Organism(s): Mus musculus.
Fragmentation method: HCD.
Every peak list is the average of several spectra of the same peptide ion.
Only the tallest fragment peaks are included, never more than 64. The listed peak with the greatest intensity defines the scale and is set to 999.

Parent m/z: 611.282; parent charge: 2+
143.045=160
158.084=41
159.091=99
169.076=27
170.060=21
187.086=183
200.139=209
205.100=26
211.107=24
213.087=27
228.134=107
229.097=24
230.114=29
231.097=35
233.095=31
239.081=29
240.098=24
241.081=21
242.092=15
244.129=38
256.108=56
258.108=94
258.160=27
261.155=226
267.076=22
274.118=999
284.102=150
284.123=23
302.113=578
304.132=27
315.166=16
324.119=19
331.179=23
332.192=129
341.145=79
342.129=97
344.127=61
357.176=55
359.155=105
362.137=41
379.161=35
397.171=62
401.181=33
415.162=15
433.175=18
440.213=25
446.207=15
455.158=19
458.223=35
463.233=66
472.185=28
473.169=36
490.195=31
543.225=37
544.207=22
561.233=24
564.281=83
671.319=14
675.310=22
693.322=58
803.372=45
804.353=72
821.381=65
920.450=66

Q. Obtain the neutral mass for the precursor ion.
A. (m/z − 1.00728) × 2 = 1220.549 Da.

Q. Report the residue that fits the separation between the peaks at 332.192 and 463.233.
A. Between the peaks lies a gap of 131.041, matching methionine (M), for which the residue mass is 131.040.

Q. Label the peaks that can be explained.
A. {"y(2) +KN": 261.155, "y(3) +A": 332.192, "y(4) +M": 463.233, "y(5) +T": 564.281, "y(6) +E": 693.322, "y(7) +Q": 821.381, "y(8) +V": 920.450, "b(2) +DW": 302.113, "b(3) +V": 401.181, "y(2)-NH3": 244.129, "y(3)-NH3": 315.166, "y(4)-NH3": 446.207, "y(6)-H2O": 675.310, "y(7)-H2O": 803.372, "y(7)-NH3": 804.353, "b(2)-H2O": 284.102, "a(2)": 274.118, "AK internal": 200.139, "TM-CO internal": 205.100, "ET-H2O internal": 213.087, "VQ internal": 228.134, "QE-CO internal": 230.114, "ET internal": 231.097, "TM internal": 233.095, "QE-H2O internal": 240.098, "QE internal": 258.108, "TMA internal": 304.132, "MAK internal": 331.179, "QET-H2O internal": 341.145, "ETM-H2O internal": 344.127, "VQE internal": 357.176, "QET internal": 359.155, "ETM internal": 362.137, "ETMA internal": 433.175, "VQET internal": 458.223, "QETM internal": 490.195, "imm(W)": 159.091}

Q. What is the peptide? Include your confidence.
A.
- DWVQETMAKN	confident, 99%

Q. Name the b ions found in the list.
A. b2 and b3.

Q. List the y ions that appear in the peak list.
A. y2, y3, y4, y5, y6, y7 and y8.

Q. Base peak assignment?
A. m/z 274.118 is due to a(2), that is, the first 2 residues (DW), charge 1+, minus CO.

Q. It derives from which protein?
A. Haptoglobin (Hp, Q61646), residues 338 to 347.